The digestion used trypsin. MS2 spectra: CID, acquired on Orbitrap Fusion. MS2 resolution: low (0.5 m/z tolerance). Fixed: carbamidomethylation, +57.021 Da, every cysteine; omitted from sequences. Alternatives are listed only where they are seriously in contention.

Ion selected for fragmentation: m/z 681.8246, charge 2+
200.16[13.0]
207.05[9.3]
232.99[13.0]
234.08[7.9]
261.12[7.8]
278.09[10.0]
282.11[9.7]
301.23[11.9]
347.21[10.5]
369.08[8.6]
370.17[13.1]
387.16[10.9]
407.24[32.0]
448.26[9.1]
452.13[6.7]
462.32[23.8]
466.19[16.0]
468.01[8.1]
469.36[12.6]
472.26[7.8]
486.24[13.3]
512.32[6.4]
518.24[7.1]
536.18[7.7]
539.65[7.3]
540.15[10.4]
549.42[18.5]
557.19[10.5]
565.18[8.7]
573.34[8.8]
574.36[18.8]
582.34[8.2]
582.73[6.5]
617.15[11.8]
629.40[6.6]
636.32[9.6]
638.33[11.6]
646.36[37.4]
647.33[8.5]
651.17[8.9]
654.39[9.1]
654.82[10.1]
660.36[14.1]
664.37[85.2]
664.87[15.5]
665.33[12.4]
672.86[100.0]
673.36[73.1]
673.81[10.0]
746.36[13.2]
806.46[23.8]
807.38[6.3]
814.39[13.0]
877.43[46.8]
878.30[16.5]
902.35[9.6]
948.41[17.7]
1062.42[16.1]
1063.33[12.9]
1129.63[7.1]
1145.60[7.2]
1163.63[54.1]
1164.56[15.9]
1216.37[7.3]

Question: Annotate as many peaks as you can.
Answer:
m/z 347.21: y3
m/z 462.32: y4
m/z 549.42: y5
m/z 806.46: y7
m/z 877.43: y8
m/z 948.41: y9
m/z 1062.42: y10
m/z 1163.63: y11
m/z 582.34: y11^2
m/z 646.36: y12^2
m/z 200.16: b2
m/z 301.23: b3
m/z 486.24: b5
m/z 557.19: b6
m/z 814.39: b8
m/z 1129.63: b11
m/z 660.36: y6-17
m/z 1145.60: y11-18
m/z 387.16: a4
m/z 672.86: parent-18^2
m/z 807.38: y7+i
m/z 878.30: y8+i
m/z 1063.33: y10+i
m/z 1164.56: y11+i

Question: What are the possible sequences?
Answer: AQTNAAEQSDLSK, 0.99

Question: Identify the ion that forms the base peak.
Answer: That's parent-18^2 at m/z 672.86, in other words the whole peptide after loss of water.